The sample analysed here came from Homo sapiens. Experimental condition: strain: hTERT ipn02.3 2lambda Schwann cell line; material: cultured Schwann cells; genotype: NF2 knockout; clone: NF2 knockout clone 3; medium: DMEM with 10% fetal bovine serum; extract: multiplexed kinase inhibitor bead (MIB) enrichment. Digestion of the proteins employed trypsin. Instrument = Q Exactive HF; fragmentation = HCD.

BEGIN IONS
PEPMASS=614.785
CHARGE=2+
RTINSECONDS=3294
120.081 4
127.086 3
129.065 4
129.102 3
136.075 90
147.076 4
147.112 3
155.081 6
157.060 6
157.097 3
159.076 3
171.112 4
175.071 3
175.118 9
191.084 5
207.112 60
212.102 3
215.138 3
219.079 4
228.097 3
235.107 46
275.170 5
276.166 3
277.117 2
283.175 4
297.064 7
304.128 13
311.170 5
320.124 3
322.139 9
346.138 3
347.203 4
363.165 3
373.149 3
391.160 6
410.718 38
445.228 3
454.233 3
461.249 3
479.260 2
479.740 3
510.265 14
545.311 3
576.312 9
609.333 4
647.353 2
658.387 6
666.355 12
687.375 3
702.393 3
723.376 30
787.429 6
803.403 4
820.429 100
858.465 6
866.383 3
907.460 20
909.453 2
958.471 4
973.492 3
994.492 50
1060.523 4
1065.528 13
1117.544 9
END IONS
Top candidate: M(+15.99)ATDFAPGFQK, likely
Neutral mass: 1227.555 Da
Matched peaks: 120.081 = Imm-F; 129.102 = y_1-H2O; 147.112 = y_1; 155.081 = b_2-CH4SO; 191.084 = a_2; 219.079 = b_2; 275.170 = y_2; 320.124 = b_3; 461.249 = y_4-H2O; 479.260 = y_4; 576.312 = y_5; 647.353 = y_6